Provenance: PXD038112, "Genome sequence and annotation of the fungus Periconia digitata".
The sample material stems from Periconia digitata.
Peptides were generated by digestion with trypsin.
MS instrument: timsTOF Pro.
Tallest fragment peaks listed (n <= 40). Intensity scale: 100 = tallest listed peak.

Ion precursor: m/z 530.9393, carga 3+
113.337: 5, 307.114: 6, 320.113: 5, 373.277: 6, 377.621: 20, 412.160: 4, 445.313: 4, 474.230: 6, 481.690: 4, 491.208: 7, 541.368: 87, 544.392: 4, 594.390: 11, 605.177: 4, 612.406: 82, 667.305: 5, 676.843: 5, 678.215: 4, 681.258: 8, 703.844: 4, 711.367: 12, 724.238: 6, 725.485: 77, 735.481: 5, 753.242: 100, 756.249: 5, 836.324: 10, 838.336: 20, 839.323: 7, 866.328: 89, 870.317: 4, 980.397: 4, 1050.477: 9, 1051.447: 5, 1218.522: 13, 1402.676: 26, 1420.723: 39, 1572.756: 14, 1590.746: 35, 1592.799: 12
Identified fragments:
y3+	373.277
y5+	541.368
y6+	612.406
y7+	725.485
y13+	1420.723
b7+	753.242
b8+	866.328
b12+	1218.522
y13-H2O+	1402.676
Best match: AVSNVNDIIAPALIK, carrying an iron(III) ion in place of three protons (+52.911 Da) at an undetermined site (40%)